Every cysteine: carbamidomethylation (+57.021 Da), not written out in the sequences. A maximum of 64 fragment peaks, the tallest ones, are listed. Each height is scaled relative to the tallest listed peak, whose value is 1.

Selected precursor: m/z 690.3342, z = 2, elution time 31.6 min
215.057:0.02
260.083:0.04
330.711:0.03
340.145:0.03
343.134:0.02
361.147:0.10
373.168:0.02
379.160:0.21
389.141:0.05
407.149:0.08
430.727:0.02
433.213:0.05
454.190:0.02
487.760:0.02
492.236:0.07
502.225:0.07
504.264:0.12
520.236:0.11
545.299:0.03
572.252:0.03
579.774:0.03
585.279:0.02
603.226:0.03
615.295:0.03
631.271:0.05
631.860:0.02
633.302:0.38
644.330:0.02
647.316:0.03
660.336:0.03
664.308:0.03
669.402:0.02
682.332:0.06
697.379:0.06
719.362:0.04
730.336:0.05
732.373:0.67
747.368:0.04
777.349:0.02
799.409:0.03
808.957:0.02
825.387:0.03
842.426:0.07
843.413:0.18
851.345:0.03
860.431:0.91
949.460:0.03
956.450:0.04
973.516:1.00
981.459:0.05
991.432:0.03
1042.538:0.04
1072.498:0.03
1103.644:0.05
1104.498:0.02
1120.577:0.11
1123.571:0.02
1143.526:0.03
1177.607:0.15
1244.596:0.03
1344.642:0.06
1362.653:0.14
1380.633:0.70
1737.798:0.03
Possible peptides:
  SDGFLQVEDLEK [0.99]
Elemental formula: C60H94N14O23 | Error: -5.6 ppm | Intensity explained: 66% | Source protein: Centromere protein X (PDIGIT_LOCUS9606, A0A9W4UIU6) | Protein positions: 268-279 | Organism: Periconia digitata | Precursor neutral mass: 1378.654 Da
Fragment assignments:
215.057:0.02 = none
260.083:0.04 = b3
330.711:0.03 = none
340.145:0.03 = none
343.134:0.02 = none
361.147:0.10 = none
373.168:0.02 = none
379.160:0.21 = a4
389.141:0.05 = b4-H2O
407.149:0.08 = b4
430.727:0.02 = y7^2
433.213:0.05 = none
454.190:0.02 = none
487.760:0.02 = none
492.236:0.07 = none
502.225:0.07 = b5-H2O
504.264:0.12 = y4
520.236:0.11 = b5
545.299:0.03 = none
572.252:0.03 = none
579.774:0.03 = none
585.279:0.02 = none
603.226:0.03 = none
615.295:0.03 = y5-H2O
631.271:0.05 = b6-NH3
631.860:0.02 = none
633.302:0.38 = y5
644.330:0.02 = none
647.316:0.03 = none
660.336:0.03 = none
664.308:0.03 = none
669.402:0.02 = none
682.332:0.06 = none
697.379:0.06 = none
719.362:0.04 = none
730.336:0.05 = b7-NH3
732.373:0.67 = y6
747.368:0.04 = b7
777.349:0.02 = none
799.409:0.03 = none
808.957:0.02 = none
825.387:0.03 = none
842.426:0.07 = y7-H2O
843.413:0.18 = y7-NH3
851.345:0.03 = none
860.431:0.91 = y7
949.460:0.03 = none
956.450:0.04 = none
973.516:1.00 = y8
981.459:0.05 = none
991.432:0.03 = b9
1042.538:0.04 = none
1072.498:0.03 = none
1103.644:0.05 = none
1104.498:0.02 = b10
1120.577:0.11 = y9
1123.571:0.02 = none
1143.526:0.03 = none
1177.607:0.15 = y10
1244.596:0.03 = none
1344.642:0.06 = none
1362.653:0.14 = none
1380.633:0.70 = none
1737.798:0.03 = none

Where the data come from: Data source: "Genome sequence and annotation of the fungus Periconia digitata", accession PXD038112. Sample species: Periconia digitata. Cleavage enzyme: trypsin. Which instrument? timsTOF Pro.